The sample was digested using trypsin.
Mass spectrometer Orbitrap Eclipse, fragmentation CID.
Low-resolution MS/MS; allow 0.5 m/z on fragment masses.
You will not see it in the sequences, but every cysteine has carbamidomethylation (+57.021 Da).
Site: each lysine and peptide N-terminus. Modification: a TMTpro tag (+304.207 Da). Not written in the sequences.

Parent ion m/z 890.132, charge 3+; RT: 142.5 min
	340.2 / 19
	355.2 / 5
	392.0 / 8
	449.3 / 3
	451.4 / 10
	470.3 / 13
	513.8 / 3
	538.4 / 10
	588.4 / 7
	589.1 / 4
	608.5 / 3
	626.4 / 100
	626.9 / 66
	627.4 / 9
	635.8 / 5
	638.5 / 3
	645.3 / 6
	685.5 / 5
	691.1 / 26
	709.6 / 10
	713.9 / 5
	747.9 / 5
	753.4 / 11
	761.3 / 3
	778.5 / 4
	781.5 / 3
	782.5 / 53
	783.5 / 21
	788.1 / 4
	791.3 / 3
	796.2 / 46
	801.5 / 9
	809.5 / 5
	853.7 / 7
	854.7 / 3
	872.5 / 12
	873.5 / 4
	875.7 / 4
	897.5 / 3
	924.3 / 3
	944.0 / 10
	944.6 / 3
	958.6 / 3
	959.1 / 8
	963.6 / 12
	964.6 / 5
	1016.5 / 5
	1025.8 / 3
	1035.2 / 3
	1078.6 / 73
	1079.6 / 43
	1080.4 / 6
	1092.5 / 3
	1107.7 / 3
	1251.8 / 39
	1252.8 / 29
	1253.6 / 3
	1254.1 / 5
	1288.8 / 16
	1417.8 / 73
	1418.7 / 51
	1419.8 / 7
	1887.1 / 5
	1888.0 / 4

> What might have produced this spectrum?
WFDPLDPLEPEQDPFSK
Probability: 99%

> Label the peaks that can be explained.
y4++ 392.0; y5++ 449.3; y1+ 451.4; y2+ 538.4; y8++ 626.4; b2+ 638.5; y3+ 685.5; y9++ 691.1; b9++ 709.6; b3+ 753.4; y4+ 782.5; y4+ 13C 783.5; y11++ 796.2; y12++ 853.7; y5+ 897.5; b13++ 944.0; y14++ 958.6; b5+ 963.6; b5+ 13C 964.6; b6+ 1078.6; b6+ 13C 1079.6; y8+ 1251.8; y8+ 13C 1252.8; b8+ 1288.8; b9+ 1417.8; b9+ 13C 1418.7; b13+ 1887.1; b13+ 13C 1888.0

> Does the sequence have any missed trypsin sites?
Missed cleavages: none.

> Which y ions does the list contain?
y1, y2, y3, y4, y5, y8, y9, y11, y12 and y14.

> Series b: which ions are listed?
b2, b3, b5, b6, b8, b9 and b13.

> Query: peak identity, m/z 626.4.
At m/z 626.4: y8++, corresponding to the last 8 residues (PEQDPFSK), charge 2+.